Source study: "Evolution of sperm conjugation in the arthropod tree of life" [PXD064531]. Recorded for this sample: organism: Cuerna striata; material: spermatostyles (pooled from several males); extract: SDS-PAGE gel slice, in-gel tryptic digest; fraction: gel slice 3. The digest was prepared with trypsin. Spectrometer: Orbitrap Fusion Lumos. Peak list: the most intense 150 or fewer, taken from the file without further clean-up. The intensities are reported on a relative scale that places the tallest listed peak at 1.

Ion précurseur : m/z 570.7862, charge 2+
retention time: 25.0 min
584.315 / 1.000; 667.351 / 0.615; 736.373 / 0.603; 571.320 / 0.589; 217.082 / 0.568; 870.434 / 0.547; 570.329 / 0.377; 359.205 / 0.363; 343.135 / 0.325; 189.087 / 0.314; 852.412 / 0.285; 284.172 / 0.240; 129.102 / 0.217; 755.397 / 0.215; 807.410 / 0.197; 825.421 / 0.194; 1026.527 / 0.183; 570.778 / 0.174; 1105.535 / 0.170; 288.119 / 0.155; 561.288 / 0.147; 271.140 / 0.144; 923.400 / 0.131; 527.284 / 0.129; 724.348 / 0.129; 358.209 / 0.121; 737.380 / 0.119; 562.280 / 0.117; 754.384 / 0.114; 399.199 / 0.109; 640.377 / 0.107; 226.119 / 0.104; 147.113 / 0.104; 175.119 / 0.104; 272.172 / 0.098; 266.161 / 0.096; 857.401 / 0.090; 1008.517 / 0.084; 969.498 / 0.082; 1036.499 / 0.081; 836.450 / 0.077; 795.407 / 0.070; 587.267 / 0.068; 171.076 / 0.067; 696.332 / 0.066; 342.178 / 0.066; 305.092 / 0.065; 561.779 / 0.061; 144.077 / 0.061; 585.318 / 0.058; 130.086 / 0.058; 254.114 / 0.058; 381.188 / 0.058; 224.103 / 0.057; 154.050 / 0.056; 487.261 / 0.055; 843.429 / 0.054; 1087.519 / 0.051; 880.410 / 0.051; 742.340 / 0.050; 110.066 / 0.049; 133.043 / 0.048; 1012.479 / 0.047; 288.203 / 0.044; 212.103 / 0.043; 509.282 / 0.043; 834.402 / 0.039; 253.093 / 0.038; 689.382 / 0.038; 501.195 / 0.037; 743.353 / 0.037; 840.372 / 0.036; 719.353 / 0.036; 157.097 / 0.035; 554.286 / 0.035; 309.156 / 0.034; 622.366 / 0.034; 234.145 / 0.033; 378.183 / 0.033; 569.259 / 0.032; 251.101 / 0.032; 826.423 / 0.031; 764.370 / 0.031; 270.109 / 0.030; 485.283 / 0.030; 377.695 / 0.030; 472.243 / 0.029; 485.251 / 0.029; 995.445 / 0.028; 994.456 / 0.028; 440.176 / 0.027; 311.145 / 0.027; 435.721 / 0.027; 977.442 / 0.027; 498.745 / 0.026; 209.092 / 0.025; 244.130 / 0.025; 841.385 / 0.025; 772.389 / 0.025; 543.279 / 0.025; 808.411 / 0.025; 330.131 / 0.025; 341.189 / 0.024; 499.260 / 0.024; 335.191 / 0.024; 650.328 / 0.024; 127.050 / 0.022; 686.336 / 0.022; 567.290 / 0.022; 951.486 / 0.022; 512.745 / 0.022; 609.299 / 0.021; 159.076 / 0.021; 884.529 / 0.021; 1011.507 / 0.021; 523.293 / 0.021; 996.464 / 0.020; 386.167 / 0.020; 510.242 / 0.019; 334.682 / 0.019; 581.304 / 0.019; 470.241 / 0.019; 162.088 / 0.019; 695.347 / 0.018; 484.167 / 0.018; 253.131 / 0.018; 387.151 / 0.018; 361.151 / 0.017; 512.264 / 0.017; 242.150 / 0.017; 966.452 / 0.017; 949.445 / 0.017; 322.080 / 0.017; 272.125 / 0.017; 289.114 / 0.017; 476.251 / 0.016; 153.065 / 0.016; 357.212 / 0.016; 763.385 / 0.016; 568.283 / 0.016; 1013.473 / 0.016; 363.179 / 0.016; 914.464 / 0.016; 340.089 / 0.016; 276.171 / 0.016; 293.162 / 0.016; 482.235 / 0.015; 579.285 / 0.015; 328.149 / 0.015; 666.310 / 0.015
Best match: NGVDDIKDHK, probability 99%
Modified residues: none
Elemental formula: C47H77N15O18
Calculated monoisotopic mass: 1139.5571 Da
Mass error: +0.7 ppm
Intensity explained: 24%
Bonds covered: 8 of 9
Protein: Protein kinase domain-containing protein (g.16810, A0A1B6EMR9)
Peak annotations:
* 870.43 = y(7)
* 284.17 = y(2)
* 129.10 = y(1)-H2O
* 755.40 = y(6)
* 1026.53 = y(9)
* 271.14 = b(3)
* 562.28 = precursor-NH3++
* 399.20 = y(3)
* 640.38 = y(5)
* 147.11 = y(1)
* 266.16 = y(2)-H2O
* 857.40 = b(8)
* 1008.52 = y(9)-H2O
* 969.50 = y(8)
* 561.78 = precursor-H2O++
* 144.08 = a(2)
* 130.09 = y(1)-NH3
* 254.11 = b(3)-NH3
* 381.19 = y(3)-H2O
* 509.28 = y(4)-H2O
* 501.20 = b(5)
* 840.37 = b(8)-NH3
* 622.37 = y(5)-H2O
* 472.24 = internal DDIK
* 485.25 = y(8)++
* 994.46 = b(9)
* 435.72 = y(7)++
* 977.44 = b(9)-NH3
* 330.13 = internal VDD
* 951.49 = y(8)-H2O
* 386.17 = b(4)
* 484.17 = b(5)-NH3
* 253.13 = b(3)-H2O
* 387.15 = internal GVDD
* 272.13 = internal GVD
* 476.25 = y(8)-H2O++
* 357.21 = internal DIK
* 363.18 = b(7)-NH3++